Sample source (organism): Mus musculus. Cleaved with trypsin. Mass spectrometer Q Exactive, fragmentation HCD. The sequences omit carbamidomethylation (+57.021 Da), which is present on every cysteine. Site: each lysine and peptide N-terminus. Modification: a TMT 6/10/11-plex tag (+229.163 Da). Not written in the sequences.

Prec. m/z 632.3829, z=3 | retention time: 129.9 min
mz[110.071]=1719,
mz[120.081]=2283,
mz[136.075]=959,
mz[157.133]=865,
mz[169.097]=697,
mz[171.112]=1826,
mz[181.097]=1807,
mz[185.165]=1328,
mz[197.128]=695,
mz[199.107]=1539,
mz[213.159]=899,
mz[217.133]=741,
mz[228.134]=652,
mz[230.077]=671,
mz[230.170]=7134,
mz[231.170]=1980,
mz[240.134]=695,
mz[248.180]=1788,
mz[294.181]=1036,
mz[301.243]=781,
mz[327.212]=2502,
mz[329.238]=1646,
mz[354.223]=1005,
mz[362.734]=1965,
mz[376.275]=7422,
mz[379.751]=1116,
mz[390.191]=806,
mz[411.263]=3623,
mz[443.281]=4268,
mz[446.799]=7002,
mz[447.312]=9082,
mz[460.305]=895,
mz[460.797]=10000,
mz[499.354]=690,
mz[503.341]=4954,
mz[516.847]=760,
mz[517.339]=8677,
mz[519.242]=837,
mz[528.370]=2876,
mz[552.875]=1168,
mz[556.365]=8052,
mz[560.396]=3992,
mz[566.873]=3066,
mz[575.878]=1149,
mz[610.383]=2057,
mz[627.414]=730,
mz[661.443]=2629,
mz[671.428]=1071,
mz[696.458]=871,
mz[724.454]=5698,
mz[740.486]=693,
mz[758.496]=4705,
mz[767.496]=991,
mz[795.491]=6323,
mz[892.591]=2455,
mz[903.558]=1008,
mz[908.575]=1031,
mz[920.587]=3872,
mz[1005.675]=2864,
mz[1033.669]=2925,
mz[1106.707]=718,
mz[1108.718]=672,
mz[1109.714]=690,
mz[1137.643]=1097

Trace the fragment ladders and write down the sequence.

The precursor appears at m/z 632.3829 with charge 3+; its neutral mass is 1894.127 Da.

y series from the C-terminal end, starting value H2O + H+ (19.018):
y1 376.275: +357.257 = K(+229.16)
y2 447.312: +71.037 = A
y3 560.396: +113.084 = L/I
y4 661.443: +101.047 = T
y5 758.496: +97.053 = P
Last y -> MH+ (whole peptide): 1136.64 = a gap, not read here

b series | from N-terminus | start H+ (1.007):
b1 329.238: +328.231 = V with the terminal +229.16
b2 443.281: +114.043 = N
b3 556.365: +113.084 = L/I
b5 724.454: +168.089 = a gap (could be A + P, in either order)
b6 795.491: +71.037 = A
b7 908.575: +113.084 = L/I
b9 1137.643: +229.068 = a gap (could be D + N, in either order)

Combined: VNL<gap 168.089>AL<gap 229.068>PTLAK. These steps give only the mass of each gap. Mass does not tell L from I, so L stands for either.

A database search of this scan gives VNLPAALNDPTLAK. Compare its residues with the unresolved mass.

168.089 Da is PA, whose residues add up to 168.090.
229.068 Da is ND, whose residues add up to 229.070.
Its calculated mass is 1894.129 Da, and the precursor gives 1894.127.

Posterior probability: 0.99
Fragment matches: y1 at 376.275, y2 at 447.312, y3 at 560.396, y4 at 661.443, y5 at 758.496, y5++ at 379.751, b1 at 329.238, b2 at 443.281, b3 at 556.365, b5 at 724.454, b6 at 795.491, b7 at 908.575, b9 at 1137.643, y5-H2O at 740.486, a1 at 301.243, a3 at 528.370, a5 at 696.458, a6 at 767.496, internal-PAA at 240.134, intact tag at 230.170